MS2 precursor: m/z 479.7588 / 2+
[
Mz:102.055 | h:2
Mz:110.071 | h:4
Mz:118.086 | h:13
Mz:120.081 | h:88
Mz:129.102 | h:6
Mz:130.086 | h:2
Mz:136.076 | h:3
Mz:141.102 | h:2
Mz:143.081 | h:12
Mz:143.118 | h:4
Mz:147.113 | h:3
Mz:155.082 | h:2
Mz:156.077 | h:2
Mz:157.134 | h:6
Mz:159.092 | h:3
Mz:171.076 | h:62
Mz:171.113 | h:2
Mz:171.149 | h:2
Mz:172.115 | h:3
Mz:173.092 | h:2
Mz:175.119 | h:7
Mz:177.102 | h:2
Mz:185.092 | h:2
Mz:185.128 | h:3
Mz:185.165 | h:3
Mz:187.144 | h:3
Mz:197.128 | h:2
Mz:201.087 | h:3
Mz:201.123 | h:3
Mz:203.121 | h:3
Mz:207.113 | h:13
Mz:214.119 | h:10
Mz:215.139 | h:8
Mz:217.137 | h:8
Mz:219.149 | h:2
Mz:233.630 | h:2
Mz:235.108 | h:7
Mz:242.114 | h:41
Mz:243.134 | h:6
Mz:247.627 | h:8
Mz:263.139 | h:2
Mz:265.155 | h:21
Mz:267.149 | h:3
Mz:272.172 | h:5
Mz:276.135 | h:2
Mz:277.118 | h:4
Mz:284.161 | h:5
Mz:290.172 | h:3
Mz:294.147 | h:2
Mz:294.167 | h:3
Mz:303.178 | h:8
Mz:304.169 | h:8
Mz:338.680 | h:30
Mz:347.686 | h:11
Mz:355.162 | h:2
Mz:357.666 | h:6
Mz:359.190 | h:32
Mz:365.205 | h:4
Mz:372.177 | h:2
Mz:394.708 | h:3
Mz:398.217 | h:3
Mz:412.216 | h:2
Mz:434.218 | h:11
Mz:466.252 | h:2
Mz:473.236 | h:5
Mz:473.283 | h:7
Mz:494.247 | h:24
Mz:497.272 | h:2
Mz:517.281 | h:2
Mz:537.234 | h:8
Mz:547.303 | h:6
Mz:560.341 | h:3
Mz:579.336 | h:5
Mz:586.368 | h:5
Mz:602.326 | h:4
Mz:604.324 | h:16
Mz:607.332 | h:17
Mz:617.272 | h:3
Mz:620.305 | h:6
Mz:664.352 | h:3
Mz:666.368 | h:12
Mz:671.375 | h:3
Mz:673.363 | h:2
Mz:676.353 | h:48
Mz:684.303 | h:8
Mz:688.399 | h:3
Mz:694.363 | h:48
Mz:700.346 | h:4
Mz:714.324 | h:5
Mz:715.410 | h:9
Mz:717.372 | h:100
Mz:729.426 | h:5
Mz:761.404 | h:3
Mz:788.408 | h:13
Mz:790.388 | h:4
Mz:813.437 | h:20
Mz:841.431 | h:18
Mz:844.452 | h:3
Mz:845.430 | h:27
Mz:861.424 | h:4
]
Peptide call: RHAELSFV
How sure: 0.95
Precursor mass error: -0.2 ppm; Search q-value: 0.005; Termini: one end was not made by the enzyme
Assigned peaks: 102.055 [E immonium]; 110.071 [H immonium]; 118.086 [y1]; 120.081 [F immonium]; 247.627 [b4++]; 265.155 [y2]; 294.167 [b2]; 304.169 [b5++]; 338.680 [b6-H2O++]; 347.686 [b6++]; 365.205 [b3]; 412.216 [b7-H2O++]; 466.252 [a4]; 494.247 [b4]; 579.336 [a5]; 607.332 [b5]; 666.368 [a6]; 676.353 [b6-H2O]; 694.363 [b6]; 813.437 [a7]; 841.431 [b7]

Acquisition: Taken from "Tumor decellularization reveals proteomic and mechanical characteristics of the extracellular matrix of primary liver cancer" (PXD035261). The specimen is from Homo sapiens. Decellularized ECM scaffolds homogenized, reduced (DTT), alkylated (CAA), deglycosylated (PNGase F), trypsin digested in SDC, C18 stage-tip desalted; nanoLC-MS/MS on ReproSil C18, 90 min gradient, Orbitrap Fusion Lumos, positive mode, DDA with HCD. Enzymatic digestion was performed using trypsin. Setup: Orbitrap Fusion Lumos, HCD.